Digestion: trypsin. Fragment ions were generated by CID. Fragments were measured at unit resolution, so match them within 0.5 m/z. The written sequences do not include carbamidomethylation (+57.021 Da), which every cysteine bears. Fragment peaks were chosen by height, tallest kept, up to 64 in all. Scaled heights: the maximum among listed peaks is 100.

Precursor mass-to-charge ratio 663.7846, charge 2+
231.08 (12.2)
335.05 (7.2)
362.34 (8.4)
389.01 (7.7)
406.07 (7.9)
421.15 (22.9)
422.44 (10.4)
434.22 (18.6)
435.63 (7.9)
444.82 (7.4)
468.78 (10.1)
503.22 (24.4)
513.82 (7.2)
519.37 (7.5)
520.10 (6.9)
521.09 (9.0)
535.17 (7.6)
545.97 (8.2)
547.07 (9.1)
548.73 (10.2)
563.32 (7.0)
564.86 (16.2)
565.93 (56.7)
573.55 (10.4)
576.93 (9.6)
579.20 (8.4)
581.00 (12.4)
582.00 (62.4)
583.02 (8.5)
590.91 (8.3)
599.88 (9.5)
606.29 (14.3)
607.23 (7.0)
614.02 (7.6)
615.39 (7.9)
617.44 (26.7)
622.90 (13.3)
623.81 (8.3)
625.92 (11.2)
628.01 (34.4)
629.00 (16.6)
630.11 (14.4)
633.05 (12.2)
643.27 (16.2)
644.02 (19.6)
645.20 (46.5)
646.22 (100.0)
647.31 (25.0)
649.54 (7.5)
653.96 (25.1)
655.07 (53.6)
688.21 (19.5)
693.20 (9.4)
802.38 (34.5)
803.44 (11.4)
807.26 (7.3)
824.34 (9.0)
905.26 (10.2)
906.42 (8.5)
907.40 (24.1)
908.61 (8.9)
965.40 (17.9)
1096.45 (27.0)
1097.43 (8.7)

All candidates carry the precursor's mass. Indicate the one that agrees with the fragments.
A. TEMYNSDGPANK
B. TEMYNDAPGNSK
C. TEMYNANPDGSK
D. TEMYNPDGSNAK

C, peptide TEMYNANPDGSK. Match counts for b and y ions: 7 for A, 8 for B, 11 for C and 9 for D.

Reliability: near certain
Annotation: b2 at 231.08; y4 at 406.07; y5 at 503.22; y10++ at 548.73; p-H2O++ at 655.07; y7 at 688.21; b6-NH3 at 693.20; y8 at 802.38; y8 isotope at 803.44; b7-NH3 at 807.26; b7 at 824.34; y9 at 965.40; y10 at 1096.45; y10 isotope at 1097.43